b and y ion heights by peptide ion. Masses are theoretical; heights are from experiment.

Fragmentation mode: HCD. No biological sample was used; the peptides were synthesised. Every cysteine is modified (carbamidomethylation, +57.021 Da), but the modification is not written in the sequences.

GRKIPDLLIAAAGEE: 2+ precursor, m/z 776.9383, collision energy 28
<pre>
148.060; 31% [y1+]
277.103; 20% [y2+]
334.124; 28% [y3+]
342.225; 6% [b3+]
390.740; 4% [b7++]
405.162; 44% [y4+]
447.282; 31% [b8++]
455.309; 51% [b4+]
476.199; 35% [y5+]
503.824; 33% [b9++]
539.343; 70% [b10++]
547.236; 37% [y6+]
574.861; 100% [b11++]
610.380; 66% [b12++]
638.890; 40% [b13++]
660.320; 12% [y7+]
667.389; 25% [b6+]
703.412; 76% [b14++]
773.404; 3% [y8+]
780.473; 15% [b7+]
886.488; 2% [y9+]
893.557; 30% [b8+]
1006.641; 52% [b9+]
1077.678; 39% [b10+]
1098.568; 8% [y11+]
1148.715; 33% [b11+]
1219.752; 19% [b12+]
1276.774; 16% [b13+]
1405.816; 3% [b14+]
</pre>

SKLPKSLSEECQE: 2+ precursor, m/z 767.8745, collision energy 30
<pre>
216.134; 84% [b2+]
276.119; 27% [y2+]
329.218; 73% [b3+]
436.150; 35% [y3+]
550.303; 10% [b10++]
630.319; 12% [b11++]
694.348; 33% [b12++]
754.482; 15% [b7+]
841.514; 18% [b8+]
970.557; 22% [b9+]
1099.599; 49% [b10+]
1206.531; 100% [y10+]
1259.630; 34% [b11+]
1319.615; 14% [y11+]
</pre>

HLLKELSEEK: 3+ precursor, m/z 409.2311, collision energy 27
<pre>
147.113; 31% [y1+]
246.619; 2% [y4++]
246.668; 5% [b4++]
251.150; 78% [b2+]
276.155; 46% [y2+]
303.161; 5% [y5++]
311.190; 50% [b5++]
364.234; 36% [b3+]
367.682; 2% [y6++]
367.732; 30% [b6++]
405.198; 10% [y3+]
411.248; 5% [b7++]
431.729; 15% [y7++]
475.769; 18% [b8++]
488.271; 19% [y8++]
492.230; 100% [y4+]
492.329; 13% [b4+]
540.290; 13% [b9++]
544.814; 22% [y9++]
605.314; 64% [y5+]
621.372; 12% [b5+]
734.357; 29% [y6+]
821.488; 2% [b7+]
862.452; 10% [y7+]
950.531; 1% [b8+]
975.536; 2% [y8+]
</pre>

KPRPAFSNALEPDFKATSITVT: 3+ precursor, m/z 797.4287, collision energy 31
<pre>
120.066; 16% [y1+]
219.134; 22% [y2+]
226.155; 2% [b2+]
320.182; 2% [y3+]
382.256; 3% [b3+]
392.727; 2% [b7++]
449.748; 18% [b8++]
485.267; 83% [b9++]
541.809; 51% [b10++]
590.316; 3% [y11++]
606.330; 100% [b11++]
697.414; 4% [b6+]
712.370; 5% [b13++]
784.446; 3% [b7+]
785.904; 5% [b14++]
849.952; 2% [b15++]
885.470; 5% [b16++]
898.489; 7% [b8+]
935.994; 7% [b17++]
967.546; 2% [y9+]
969.526; 15% [b9+]
979.510; 8% [b18++]
1036.052; 11% [b19++]
1082.611; 14% [b10+]
1086.576; 20% [b20++]
1179.626; 16% [y11+]
1211.653; 35% [b11+]
1308.668; 2% [y12+]
1423.733; 3% [b13+]
</pre>

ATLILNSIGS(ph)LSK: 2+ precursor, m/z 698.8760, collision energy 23
<pre>
147.113; 9% [y1+]
173.092; 7% [b2+]
234.145; 15% [y2+]
286.176; 26% [b3+]
347.229; 5% [y3+]
399.260; 53% [b4+]
512.344; 27% [b5+]
514.227; 12% [y4+]
556.292; 6% [y10++]
571.249; 24% [y5+]
612.834; 36% [y11++]
626.387; 8% [b6+]
663.357; 4% [y12++]
684.333; 13% [y6+]
713.419; 5% [b7+]
771.365; 25% [y7+]
826.503; 6% [b8+]
885.408; 85% [y8+]
998.492; 100% [y9+]
1111.576; 33% [y10+]
1224.660; 9% [y11+]
</pre>

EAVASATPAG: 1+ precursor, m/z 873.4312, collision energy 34
<pre>
201.087; 33% [b2+]
244.129; 100% [y3+]
300.155; 30% [b3+]
345.177; 37% [y4+]
371.193; 12% [b4+]
458.225; 14% [b5+]
529.262; 11% [b6+]
574.283; 5% [y7+]
630.309; 8% [b7+]
</pre>

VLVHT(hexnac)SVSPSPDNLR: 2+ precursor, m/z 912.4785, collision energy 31
<pre>
213.160; 32% [b2+]
402.246; 27% [y3+]
449.287; 47% [b4+]
614.326; 11% [y5+]
798.410; 90% [y7+]
885.442; 100% [y8+]
984.511; 24% [y9+]
1071.543; 97% [y10+]
</pre>

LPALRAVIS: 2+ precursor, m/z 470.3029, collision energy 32
<pre>
106.050; 19% [y1+]
211.144; 11% [b2+]
219.134; 24% [y2+]
282.181; 5% [b3+]
311.705; 3% [b6++]
361.240; 43% [b7++]
413.761; 93% [y8++]
417.782; 2% [b8++]
545.341; 9% [y5+]
551.366; 3% [b5+]
622.404; 6% [b6+]
658.425; 32% [y6+]
721.472; 58% [b7+]
729.462; 100% [y7+]
826.515; 74% [y8+]
834.556; 6% [b8+]
</pre>

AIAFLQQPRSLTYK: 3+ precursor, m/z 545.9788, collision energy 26
<pre>
147.113; 1% [y1+]
185.128; 14% [b2+]
256.166; 4% [b3+]
310.176; 2% [y2+]
560.809; 6% [y9++]
617.351; 16% [y10++]
690.885; 25% [y11++]
726.404; 100% [y12++]
864.494; 3% [y7+]
</pre>